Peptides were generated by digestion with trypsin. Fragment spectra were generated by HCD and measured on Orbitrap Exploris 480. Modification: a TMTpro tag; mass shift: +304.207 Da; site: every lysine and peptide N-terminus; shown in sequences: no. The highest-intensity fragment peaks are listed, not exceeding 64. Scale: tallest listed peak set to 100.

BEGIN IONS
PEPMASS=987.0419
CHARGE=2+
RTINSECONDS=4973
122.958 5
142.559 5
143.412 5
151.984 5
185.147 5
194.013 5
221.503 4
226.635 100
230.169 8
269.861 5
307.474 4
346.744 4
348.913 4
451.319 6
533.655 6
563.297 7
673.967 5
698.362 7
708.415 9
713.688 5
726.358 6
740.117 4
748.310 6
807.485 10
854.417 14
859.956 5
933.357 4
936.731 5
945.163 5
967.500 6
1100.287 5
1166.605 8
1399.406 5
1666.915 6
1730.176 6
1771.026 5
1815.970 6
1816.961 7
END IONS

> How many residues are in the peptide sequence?
It has 11 residues.

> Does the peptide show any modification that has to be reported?
None to report.

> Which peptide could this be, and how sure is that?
{"EEYQLAQVEQK": "99%"}

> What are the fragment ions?
y1 451.319
y3 708.415
y4 807.485
b2 563.297
b3 726.358
b4 854.417
b5 967.500
b7 1166.605
a3 698.362

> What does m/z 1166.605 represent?
The peak at m/z 1166.605 is assigned to b7, which represents the first 7 residues (EEYQLAQ), charge 1+.